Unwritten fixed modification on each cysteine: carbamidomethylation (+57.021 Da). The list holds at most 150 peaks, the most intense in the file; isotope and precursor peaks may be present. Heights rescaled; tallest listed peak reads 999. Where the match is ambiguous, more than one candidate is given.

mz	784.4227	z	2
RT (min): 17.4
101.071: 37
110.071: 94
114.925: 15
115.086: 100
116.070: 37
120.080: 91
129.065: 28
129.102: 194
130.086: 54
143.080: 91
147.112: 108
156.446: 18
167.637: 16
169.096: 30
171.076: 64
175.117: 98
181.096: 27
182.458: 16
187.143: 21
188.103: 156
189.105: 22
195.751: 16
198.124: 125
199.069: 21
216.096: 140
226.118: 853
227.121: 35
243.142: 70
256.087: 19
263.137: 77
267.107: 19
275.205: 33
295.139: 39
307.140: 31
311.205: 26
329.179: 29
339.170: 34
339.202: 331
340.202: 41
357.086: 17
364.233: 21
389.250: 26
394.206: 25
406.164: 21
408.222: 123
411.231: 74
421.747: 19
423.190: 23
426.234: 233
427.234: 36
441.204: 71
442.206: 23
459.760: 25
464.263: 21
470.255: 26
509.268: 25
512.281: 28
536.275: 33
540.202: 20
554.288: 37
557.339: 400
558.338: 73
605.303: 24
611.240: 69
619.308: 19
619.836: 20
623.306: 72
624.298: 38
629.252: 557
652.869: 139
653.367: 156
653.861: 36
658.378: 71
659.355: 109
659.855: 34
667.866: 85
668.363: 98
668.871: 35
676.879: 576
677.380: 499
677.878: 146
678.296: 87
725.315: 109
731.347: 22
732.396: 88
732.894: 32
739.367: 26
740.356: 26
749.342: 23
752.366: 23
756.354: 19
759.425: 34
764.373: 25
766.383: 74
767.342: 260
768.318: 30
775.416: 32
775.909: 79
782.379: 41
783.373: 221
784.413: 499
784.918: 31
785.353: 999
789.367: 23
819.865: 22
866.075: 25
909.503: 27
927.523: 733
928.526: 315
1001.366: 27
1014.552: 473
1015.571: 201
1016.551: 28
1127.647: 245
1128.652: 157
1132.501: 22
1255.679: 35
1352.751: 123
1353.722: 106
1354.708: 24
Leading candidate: NTPQLSPATTPANKK
Match confidence: 99%
Formula: C67H114N20O23
Precursor error: -3.6 ppm
Explained intensity: 57%
Cleavages seen: 11 of 14
Protein: GTPase-activating protein and VPS9 domain-containing protein 1 (GAPVD1, Q14C86)
Protein's organism: Homo sapiens
Stretches of unproven order: N1-T2, P7-A8, P11-A12
Ion assignments: 147.11 y1, 275.21 y2, 389.25 y3, 557.34 y5, 658.38 y6, 759.43 y7, 927.52 y9, 464.26 y9++, 1014.55 y10, 1127.65 y11, 1255.68 y12, 1352.75 y13, 676.88 y13++, 216.10 b2, 441.20 b4, 554.29 b5, 129.10 y1-H2O, 130.09 y1-NH3, 909.50 y9-H2O, 619.84 y12-NH3++, 667.87 y13-H2O++, 668.36 y13-NH3++, 199.07 b2-NH3, 295.14 b3-H2O, 423.19 b4-H2O, 536.28 b5-H2O, 623.31 b6-H2O, 624.30 b6-NH3, 188.10 a2, 775.42 precursor-H2O++, 775.91 precursor-NH3++, 169.10 int. PA, 198.12 int. PQ-CO, 226.12 int. PQ, 243.14 int. NK, 329.18 int. QLS, 339.20 int. PQL, 411.23 int. PANK, 426.23 int. PQLS, 101.07 Q immonium, 189.11 a2 isotope, 227.12 int. PQ isotope, 340.20 int. PQL isotope, 427.23 int. PQLS isotope, 442.21 b4 isotope, 558.34 y5 isotope, 668.87 y13-NH3++ isotope, 677.38 y13++ isotope, 677.88 y13++ 2nd isotope, 928.53 y9 isotope, 1128.65 y11 isotope

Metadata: The analysed material came from Homo sapiens. The technique used to fragment the peptides was HCD.